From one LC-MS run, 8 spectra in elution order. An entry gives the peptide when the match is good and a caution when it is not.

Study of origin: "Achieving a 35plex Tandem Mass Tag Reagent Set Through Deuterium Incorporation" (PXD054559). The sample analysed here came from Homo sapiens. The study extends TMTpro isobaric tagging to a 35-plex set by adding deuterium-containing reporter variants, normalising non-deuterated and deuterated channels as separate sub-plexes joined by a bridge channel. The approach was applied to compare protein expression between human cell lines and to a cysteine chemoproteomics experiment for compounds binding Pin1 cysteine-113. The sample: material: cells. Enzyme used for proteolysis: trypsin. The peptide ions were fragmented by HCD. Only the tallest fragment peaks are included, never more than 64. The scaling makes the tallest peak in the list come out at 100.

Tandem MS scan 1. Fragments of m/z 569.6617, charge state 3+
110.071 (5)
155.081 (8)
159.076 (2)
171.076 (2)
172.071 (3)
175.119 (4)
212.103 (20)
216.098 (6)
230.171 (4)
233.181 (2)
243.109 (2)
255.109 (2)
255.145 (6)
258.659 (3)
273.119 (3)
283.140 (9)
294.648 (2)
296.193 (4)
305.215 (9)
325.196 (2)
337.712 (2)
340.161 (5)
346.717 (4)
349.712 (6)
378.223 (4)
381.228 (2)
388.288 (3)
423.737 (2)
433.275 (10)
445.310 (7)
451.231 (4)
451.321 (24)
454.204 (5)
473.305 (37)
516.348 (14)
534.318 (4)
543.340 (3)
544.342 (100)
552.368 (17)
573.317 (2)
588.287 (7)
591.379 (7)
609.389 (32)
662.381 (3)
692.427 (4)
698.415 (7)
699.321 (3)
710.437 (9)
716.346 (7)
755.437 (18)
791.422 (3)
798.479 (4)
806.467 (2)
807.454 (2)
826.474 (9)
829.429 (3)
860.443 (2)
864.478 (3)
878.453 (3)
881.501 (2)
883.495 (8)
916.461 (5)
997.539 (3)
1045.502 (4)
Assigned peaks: 451.321 y1 +K(tmtpro), 552.368 y2 +T, 609.389 y3 +G, 710.437 y4 +T, 881.501 y6 +GN, 473.305 b2 +(tmtpro)-PA, 544.342 b3 +A, 698.415 b5 +PG, 755.437 b6 +G, 826.474 b7 +A, 883.495 b8 +G, 997.539 b9 +N, 591.379 y3-H2O, 296.193 y3-H2O++, 692.427 y4-H2O, 346.717 y4-H2O++, 806.467 y5-H2O, 807.454 y5-NH3, 864.478 y6-NH3, 573.317 y10-H2O++, 445.310 a2, 516.348 a3, 798.479 a7, 155.081 int(PG), 159.076 int(TG), 172.071 int(GN), 212.103 int(PGG), 216.098 int(NT), 243.109 int(AGN), 255.109 int(GNT-H2O), 273.119 int(GNT), 283.140 int(APGG), 340.161 int(PGGAG), 454.204 int(PGGAGN), 305.215 tag ion
Assignment: (tmtpro)-PAAPGGAGNTGTK(tmtpro)
Match confidence: 0.99
Runners-up: nothing close
PTMs: a TMTpro tag on the N-terminus and a TMTpro tag on K13 | Precursor mass error: +1.4 ppm | Share of listed intensity explained: 78% | Backbone bonds with an ion: 10 of 12

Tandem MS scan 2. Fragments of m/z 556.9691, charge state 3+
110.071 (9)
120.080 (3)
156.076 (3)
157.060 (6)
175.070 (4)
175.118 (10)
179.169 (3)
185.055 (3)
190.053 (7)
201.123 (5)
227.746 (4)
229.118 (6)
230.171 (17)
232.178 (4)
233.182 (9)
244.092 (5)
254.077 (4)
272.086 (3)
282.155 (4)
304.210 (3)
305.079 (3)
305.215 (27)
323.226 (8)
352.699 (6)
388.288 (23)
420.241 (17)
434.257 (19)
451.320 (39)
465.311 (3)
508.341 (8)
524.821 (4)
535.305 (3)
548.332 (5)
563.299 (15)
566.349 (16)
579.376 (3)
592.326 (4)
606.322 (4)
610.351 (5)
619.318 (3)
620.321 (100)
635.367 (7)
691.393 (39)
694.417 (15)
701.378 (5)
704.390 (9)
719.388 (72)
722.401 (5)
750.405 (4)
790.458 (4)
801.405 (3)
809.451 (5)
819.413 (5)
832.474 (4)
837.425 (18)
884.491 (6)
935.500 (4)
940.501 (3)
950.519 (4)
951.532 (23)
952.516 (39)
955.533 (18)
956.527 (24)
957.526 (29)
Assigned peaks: 451.320 y1 +K(tmtpro), 566.349 y2 +D, 635.367 y3 +S(-h2o), 722.401 y4 +S, 837.425 y5 +D, 950.519 y6 +I, 434.257 b1 +(tmtpro)-E, 563.299 b2 +E, 620.321 b3 +G, 719.388 b4 +V, 832.474 b5 +I, 548.332 y2-H2O, 704.390 y4-H2O, 352.699 y4-H2O++, 819.413 y5-H2O, 701.378 b4-H2O, 535.305 a2, 592.326 a3, 691.393 a4, 157.060 int(SS(-h2o)), 185.055 int(S(-h2o)D), 201.123 int(ID-CO), 229.118 int(ID), 254.077 int(DSS(-h2o)-H2O), 272.086 int(DSS(-h2o)), 305.215 tag ion
Assignment: (tmtpro)-EEGVIDSS(-h2o)DK(tmtpro)
Match confidence: 0.70
Runners-up: (tmtpro)-EEGVIDS(-h2o)SDK(tmtpro) [0.10]; (tmtpro)-EEGVIDSSD(-h2o)K(tmtpro) [0.05]
The site of the modification is ambiguous.

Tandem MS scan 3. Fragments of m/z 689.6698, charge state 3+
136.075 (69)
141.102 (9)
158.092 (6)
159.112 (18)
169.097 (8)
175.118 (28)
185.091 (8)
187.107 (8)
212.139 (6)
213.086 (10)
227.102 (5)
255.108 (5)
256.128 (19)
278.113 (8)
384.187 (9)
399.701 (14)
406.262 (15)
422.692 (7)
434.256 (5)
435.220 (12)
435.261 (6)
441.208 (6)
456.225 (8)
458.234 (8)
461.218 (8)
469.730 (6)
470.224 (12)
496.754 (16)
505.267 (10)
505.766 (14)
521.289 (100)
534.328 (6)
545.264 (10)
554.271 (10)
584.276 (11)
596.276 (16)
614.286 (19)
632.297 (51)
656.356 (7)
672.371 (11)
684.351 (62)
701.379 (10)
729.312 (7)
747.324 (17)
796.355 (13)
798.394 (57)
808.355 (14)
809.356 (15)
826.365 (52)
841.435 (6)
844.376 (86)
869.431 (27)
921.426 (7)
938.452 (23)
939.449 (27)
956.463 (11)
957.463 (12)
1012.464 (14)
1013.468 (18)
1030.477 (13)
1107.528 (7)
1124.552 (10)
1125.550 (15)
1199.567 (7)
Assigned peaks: 175.118 y1 +R, 458.234 y4 +GPE, 545.264 y5 +S, 632.297 y6 +S, 747.324 y7 +D, 844.376 y8 +P, 422.692 y8++, 1030.477 y10 +SV, 406.262 b1 +(tmtpro)-T, 521.289 b2 +D, 684.351 b3 +Y, 798.394 b4 +N, 869.431 b5 +A, 938.452 b6 +S(-h2o), 1124.552 b8 +VS, 158.092 y1-NH3, 384.187 y3-NH3, 441.208 y4-NH3, 614.286 y6-H2O, 729.312 y7-H2O, 826.365 y8-H2O, 1012.464 y10-H2O, 921.426 b6-NH3, 1107.528 b8-NH3, 656.356 a3, 841.435 a5, 141.102 int(S(-h2o)V-CO), 159.112 int(VS-CO), 169.097 int(S(-h2o)V), 185.091 int(PD-CO), 187.107 int(VS), 213.086 int(PD), 227.102 int(PE), 255.108 int(NAS(-h2o)), 256.128 int(S(-h2o)VS), 278.113 int(YN), 136.075 Y immonium, 939.449 b6 iso1
Assignment: (tmtpro)-TDYNAS(-h2o)VSVPDSSGPER
Match confidence: 0.75
Runners-up: (tmtpro)-TDYNASVS(-h2o)VPDSSGPER [0.15]
The site of the modification is ambiguous.

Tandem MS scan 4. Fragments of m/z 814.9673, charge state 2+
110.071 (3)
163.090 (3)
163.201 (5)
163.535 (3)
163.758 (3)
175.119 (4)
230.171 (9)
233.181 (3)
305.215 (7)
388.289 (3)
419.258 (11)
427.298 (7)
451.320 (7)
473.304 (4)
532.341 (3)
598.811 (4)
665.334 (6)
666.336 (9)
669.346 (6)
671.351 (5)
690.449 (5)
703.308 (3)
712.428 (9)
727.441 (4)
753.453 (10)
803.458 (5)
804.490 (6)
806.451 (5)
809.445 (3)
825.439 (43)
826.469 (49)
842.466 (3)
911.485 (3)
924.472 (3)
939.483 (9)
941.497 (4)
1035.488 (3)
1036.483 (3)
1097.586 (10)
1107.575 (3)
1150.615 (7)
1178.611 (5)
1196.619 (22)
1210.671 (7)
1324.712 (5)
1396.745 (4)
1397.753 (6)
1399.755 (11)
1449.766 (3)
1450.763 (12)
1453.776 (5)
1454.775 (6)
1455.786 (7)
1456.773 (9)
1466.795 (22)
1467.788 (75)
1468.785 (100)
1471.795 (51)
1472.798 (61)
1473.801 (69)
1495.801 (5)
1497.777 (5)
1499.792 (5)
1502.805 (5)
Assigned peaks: 451.320 y1 +K(tmtpro), 690.449 y4 +PAA, 804.490 y5 +N, 941.497 y6 +D(na), 1097.586 y8 +GV, 1210.671 y9 +I, 419.258 b1 +(tmtpro)-N, 532.341 b2 +I, 825.439 b5 +GVD(na), 939.483 b6 +N, 1107.575 b8 +PA, 1178.611 b9 +A, 924.472 y6-NH3, 911.485 a6, 1150.615 a9, 806.451 precursor-NH3++, 305.215 tag ion
Assignment: (tmtpro)-NIGVDNPAAK(tmtpro) with a sodium ion in place of a proton (+21.982 Da); the site is not settled
Match confidence: 0.90
Runners-up: nothing close

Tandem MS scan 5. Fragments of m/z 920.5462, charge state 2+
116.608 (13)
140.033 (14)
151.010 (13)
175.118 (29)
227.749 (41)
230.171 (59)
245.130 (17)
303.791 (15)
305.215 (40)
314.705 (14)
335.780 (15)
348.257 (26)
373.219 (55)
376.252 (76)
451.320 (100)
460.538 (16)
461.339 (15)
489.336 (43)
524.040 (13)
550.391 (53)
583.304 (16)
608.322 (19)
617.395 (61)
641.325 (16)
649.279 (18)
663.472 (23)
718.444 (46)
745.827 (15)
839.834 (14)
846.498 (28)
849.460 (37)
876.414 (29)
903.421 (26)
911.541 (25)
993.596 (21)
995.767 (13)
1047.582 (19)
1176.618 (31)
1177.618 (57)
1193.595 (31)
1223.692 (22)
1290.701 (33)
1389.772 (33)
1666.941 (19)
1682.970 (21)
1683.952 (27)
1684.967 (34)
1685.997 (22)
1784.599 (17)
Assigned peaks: 451.320 y1 +K(tmtpro), 550.391 y2 +V, 663.472 y3 +I, 993.596 y6 +NSE, 376.252 b1 +(tmtpro)-A, 489.336 b2 +L, 617.395 b3 +Q, 718.444 b4 +T, 846.498 b5 +Q, 1047.582 b7 +NS, 1176.618 b8 +E, 348.257 a1, 461.339 a2, 911.541 precursor-NH3++, 305.215 tag ion, 1177.618 b8 iso1
Assignment: (tmtpro)-ALQTQNSEIVK(tmtpro) via the M+1 peak
Match confidence: 0.99
Runners-up: nothing close
PTMs: a TMTpro tag on the N-terminus and a TMTpro tag on K11 | Share of listed intensity explained: 46% | Backbone bonds with an ion: 9 of 10

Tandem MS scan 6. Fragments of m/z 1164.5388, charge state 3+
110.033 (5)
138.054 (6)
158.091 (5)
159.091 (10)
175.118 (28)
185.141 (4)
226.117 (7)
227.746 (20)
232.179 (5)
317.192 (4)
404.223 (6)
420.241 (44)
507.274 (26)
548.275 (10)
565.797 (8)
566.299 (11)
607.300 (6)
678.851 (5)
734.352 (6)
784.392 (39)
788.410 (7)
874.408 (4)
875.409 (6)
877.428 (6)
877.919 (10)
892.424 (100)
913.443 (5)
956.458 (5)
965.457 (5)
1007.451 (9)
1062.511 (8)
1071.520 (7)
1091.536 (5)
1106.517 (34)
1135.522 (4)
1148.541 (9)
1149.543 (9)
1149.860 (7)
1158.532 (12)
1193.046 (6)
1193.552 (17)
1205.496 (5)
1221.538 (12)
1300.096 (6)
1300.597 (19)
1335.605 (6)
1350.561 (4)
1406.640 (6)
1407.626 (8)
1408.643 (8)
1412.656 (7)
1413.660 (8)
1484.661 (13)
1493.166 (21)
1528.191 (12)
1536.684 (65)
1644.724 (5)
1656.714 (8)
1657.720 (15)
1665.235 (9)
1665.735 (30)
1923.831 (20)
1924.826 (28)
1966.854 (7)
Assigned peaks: 175.118 y1 +R, 317.192 y3 +AA, 404.223 y4 +S, 548.275 y6 +GS, 734.352 y7 +W, 892.424 y9 +GT, 1007.451 y10 +D, 1106.517 y11 +V, 1221.538 y12 +D, 1923.831 y19, 420.241 b1 +(tmtpro)-D, 507.274 b2 +S, 788.410 b5 +PPS, 565.797 b7++ +WR, 784.392 b11++, 877.428 b13++ +GE, 956.458 b15++ +AS, 1135.522 b18++ +QTE, 1193.046 b19++ +D, 1300.096 b21++ +VD, 158.091 y1-NH3, 874.408 y9-H2O, 875.409 y9-NH3, 1062.511 b17-NH3++, 1158.532 precursor-NH3+++, 226.117 int(PQ), 159.091 W immonium, 566.299 b7++ iso1, 1193.552 b19++ iso1, 1300.597 b21++ iso1, 1924.826 y19 iso1
Assignment: (tmtpro)-DSPPSWRPQPDGEASQTEDVDGTWGSSAAR via the M+1 peak
Match confidence: 0.85
Runners-up: nothing close
PTMs: a TMTpro tag on the N-terminus | Share of listed intensity explained: 60% | Backbone bonds with an ion: 16 of 29

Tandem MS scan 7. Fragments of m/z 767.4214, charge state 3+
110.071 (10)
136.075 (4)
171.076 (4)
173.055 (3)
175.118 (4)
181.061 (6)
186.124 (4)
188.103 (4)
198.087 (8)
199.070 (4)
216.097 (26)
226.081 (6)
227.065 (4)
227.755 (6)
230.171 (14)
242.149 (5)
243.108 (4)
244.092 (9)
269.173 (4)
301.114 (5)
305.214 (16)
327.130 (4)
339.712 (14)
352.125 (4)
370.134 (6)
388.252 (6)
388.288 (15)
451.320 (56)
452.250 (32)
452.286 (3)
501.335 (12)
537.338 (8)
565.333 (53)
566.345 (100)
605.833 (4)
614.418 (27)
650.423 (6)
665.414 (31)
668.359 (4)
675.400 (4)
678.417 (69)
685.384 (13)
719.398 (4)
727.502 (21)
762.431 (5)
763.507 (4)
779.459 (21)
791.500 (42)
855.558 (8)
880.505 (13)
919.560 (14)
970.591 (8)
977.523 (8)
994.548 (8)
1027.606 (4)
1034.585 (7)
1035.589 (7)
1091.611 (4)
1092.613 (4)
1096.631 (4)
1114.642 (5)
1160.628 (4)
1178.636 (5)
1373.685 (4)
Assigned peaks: 451.320 y1 +K(tmtpro), 566.345 y2 +D, 665.414 y3 +V, 779.459 y4 +N, 880.505 y5 +T, 994.548 y6 +N, 452.250 b1 +(tmtpro)-M(ox), 565.333 b2 +I, 678.417 b3 +L, 791.500 b4 +I, 919.560 b5 +Q, 1034.585 b6 +D, 1091.611 b7 +G, 1178.636 b8 +S, 762.431 y4-NH3, 977.523 y6-NH3, 501.335 b2-CH4SO, 614.418 b3-CH4SO, 727.502 b4-CH4SO, 855.558 b5-CH4SO, 970.591 b6-CH4SO, 1027.606 b7-CH4SO, 1114.642 b8-CH4SO, 1160.628 b8-H2O, 537.338 a2, 650.423 a3, 763.507 a4, 173.055 int(DG), 188.103 int(SQ-CO), 198.087 int(SQ-H2O), 216.097 int(SQ), 242.149 int(IQ), 243.108 int(QN), 244.092 int(QD), 301.114 int(QDG), 305.214 tag ion, 1035.589 b6 iso1, 1092.613 b7 iso1
Assignment: (tmtpro)-M(ox)ILIQDGSQNTNVDK(tmtpro)
Match confidence: 0.99
Runners-up: nothing close
PTMs: a TMTpro tag on the N-terminus, oxidation on M1 and a TMTpro tag on K15 | Precursor mass error: +3.7 ppm | Share of listed intensity explained: 81% | Backbone bonds with an ion: 14 of 14

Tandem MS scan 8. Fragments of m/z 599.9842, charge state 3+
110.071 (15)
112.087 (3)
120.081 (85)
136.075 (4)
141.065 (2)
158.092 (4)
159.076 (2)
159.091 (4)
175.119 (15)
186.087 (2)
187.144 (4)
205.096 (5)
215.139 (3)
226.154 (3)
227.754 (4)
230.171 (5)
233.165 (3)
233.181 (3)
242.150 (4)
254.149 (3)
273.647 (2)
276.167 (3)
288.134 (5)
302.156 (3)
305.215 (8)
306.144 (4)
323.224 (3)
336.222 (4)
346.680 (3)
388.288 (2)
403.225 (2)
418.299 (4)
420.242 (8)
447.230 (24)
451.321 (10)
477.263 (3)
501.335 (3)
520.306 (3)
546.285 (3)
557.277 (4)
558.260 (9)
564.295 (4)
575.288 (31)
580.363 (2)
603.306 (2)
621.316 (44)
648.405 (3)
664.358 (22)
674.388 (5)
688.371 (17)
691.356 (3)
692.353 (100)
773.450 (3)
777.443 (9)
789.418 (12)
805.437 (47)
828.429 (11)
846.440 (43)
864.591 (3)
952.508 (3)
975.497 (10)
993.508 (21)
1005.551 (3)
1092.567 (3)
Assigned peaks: 175.119 y1 +R, 276.167 y2 +T, 447.230 y4 +GN, 575.288 y5 +Q, 688.371 y6 +L, 789.418 y7 +T, 846.440 y8 +G, 993.508 y9 +F, 420.242 b1 +(tmtpro)-D, 477.263 b2 +G, 564.295 b3 +S, 621.316 b4 +G, 692.353 b5 +A, 805.437 b6 +L, 952.508 b7 +F, 158.092 y1-NH3, 557.277 y5-H2O, 558.260 y5-NH3, 828.429 y8-H2O, 975.497 y9-H2O, 546.285 b3-H2O, 603.306 b4-H2O, 1092.567 b9-H2O, 664.358 a5, 777.443 a6, 141.065 int(GT-H2O), 159.076 int(GT), 186.087 int(QG), 187.144 int(TL-CO), 205.096 int(FG), 215.139 int(TL), 242.150 int(LQ), 288.134 int(FGT-H2O), 306.144 int(FGT), 112.087 R-NH3 immonium, 120.081 F immonium, 305.215 tag ion
Assignment: (tmtpro)-DGSGALFGTLQGNTR
Match confidence: 0.99
Runners-up: nothing close
PTMs: a TMTpro tag on the N-terminus | Precursor mass error: -1.9 ppm | Share of listed intensity explained: 84% | Backbone bonds with an ion: 13 of 14